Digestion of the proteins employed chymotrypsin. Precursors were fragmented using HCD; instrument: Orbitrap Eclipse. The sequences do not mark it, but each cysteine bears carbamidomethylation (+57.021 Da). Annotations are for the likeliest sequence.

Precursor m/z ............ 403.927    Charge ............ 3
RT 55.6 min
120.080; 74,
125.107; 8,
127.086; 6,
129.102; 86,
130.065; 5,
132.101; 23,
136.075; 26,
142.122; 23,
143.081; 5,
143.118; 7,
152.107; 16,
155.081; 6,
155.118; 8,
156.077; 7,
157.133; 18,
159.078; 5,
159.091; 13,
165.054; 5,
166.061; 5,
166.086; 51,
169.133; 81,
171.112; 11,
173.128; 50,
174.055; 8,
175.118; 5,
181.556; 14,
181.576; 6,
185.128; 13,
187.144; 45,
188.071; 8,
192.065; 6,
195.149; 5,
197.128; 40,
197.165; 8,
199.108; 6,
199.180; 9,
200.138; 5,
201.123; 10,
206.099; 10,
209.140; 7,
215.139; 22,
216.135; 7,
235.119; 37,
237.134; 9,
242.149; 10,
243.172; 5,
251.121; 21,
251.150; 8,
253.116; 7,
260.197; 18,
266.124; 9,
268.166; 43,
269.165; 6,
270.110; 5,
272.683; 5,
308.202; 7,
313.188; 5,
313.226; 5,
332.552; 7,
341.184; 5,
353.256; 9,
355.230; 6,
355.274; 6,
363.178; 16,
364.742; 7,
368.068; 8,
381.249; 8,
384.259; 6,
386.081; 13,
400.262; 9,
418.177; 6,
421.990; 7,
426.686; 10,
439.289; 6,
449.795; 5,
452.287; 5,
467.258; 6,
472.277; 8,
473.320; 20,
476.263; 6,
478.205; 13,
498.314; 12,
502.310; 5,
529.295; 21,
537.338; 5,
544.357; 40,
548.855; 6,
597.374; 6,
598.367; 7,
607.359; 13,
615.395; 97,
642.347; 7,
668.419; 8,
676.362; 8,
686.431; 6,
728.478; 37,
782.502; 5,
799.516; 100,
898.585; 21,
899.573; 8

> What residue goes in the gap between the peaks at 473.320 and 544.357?
The match is alanine (A): gap 71.037, residue mass 71.037.

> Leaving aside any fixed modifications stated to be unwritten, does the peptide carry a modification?
No, nothing to report.

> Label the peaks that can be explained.
y1 +L (132.101), y2 +K (260.197), y4 +GR (473.320), y5 +A (544.357), y5++ (272.683), y6 +A (615.395), y6++ (308.202), y7 +I (728.478), y7++ (364.742), y8 +A (799.516), y8++ (400.262), y9 +V (898.585), y9++ (449.795), y10+++ +P (332.552), b2 +LT (215.139), y2-NH3 (243.172), y3-NH3++ (200.138), y6-NH3 (598.367), b2-H2O (197.128), a2 (187.144), int(PVA) (268.166), int(IAAG) (313.188), int(PVAI) (381.249), int(PVAIA) (452.287)

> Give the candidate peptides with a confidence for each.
{"LTPVAIAAGRKL": "99%"}